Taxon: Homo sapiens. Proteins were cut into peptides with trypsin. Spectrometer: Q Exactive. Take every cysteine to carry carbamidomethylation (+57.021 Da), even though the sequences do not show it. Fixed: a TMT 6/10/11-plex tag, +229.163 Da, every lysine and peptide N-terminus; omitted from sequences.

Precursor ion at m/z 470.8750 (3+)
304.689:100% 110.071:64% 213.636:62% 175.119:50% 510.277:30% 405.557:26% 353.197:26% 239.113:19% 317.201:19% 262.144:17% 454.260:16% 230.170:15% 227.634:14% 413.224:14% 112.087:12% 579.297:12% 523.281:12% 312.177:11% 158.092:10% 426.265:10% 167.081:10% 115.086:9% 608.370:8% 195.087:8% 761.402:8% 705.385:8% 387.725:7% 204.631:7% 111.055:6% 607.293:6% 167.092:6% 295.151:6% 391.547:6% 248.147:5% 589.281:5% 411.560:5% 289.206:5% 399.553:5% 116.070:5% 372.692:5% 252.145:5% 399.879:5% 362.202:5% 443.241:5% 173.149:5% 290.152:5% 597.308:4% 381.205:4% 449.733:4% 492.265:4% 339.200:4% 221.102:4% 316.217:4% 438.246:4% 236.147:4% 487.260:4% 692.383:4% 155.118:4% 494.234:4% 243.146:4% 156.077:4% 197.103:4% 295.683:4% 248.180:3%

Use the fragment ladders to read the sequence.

The precursor has m/z 470.8750 and charge 3+, which gives a neutral mass of 1409.603 Da.

Starting from water plus a proton (19.018), the y series reads from the C-terminus:
y1 175.119: +156.101 = R
y2 312.177: +137.058 = H
y3 413.224: +101.047 = T
y4 510.277: +97.053 = P
From the final y ion to the full peptide (MH+): 900.33 = a gap that this step does not resolve

b series, N-terminal end first, starting from the mass of a proton (1.007):
b1 317.201: +316.194 = S with the terminal +229.16
b2 454.260: +137.059 = H

From b 454.260, y 510.277 and the neutral mass: 447.08 = a gap that this step does not resolve

These steps get as far as SH(447.08 Da)PTHR, leaving the gaps open.

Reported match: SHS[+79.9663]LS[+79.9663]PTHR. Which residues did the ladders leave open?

- S[+79.9663]LS[+79.9663]: calculated 447.081, observed 447.08
Its calculated mass is 1409.606 Da, and the precursor gives 1409.603.

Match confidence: very strong, 99%
Identified fragments: 110.071 -> Imm-H, 175.119 -> y1, 510.277 -> y4, 317.201 -> b1, 262.144 -> b3-H3PO4++, 454.260 -> b2, 230.170 -> tag ion, 227.634 -> b2++, 413.224 -> y3, 112.087 -> Imm-R-NH3, 579.297 -> y5-H3PO4, 523.281 -> b3-H3PO4, 312.177 -> y2, 158.092 -> y1-NH3, 426.265 -> a2, 295.151 -> y2-NH3, 289.206 -> a1, 290.152 -> y5-H3PO4++, 492.265 -> y4-H2O, 692.383 -> y6-H3PO4